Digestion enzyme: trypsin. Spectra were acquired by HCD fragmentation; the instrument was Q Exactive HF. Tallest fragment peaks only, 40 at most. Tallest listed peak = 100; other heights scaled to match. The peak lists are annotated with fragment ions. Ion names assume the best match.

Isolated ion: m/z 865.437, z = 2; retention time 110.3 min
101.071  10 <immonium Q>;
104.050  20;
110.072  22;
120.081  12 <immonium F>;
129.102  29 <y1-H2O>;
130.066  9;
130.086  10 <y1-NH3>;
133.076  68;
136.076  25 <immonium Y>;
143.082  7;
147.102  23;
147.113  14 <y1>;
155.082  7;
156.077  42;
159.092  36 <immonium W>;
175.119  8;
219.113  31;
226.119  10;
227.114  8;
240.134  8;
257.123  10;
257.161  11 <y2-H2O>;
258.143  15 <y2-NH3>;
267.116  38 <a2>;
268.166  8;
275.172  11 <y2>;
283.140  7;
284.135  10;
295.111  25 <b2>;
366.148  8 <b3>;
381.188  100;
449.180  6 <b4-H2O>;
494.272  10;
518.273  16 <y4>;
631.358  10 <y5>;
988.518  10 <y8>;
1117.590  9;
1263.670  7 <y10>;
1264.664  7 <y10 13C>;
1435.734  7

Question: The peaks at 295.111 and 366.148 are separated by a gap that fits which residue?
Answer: Taking the difference yields 71.037, in agreement with alanine (A), residue mass 71.037.

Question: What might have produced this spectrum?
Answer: YMATFKDEILGWQK
Conf.: 99%

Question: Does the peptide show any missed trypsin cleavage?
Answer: Total missed: 1 (after K6).

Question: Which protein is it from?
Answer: Dynein alpha chain, flagellar outer arm (ODA11, Q39610), residues 1336 to 1349 (other genes whose proteins hold it: 1).

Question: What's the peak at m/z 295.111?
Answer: mz=295.111; ion=b2; description=the first 2 residues (YM), charge 1+

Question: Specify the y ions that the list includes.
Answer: y1, y2, y4, y5, y8 and y10.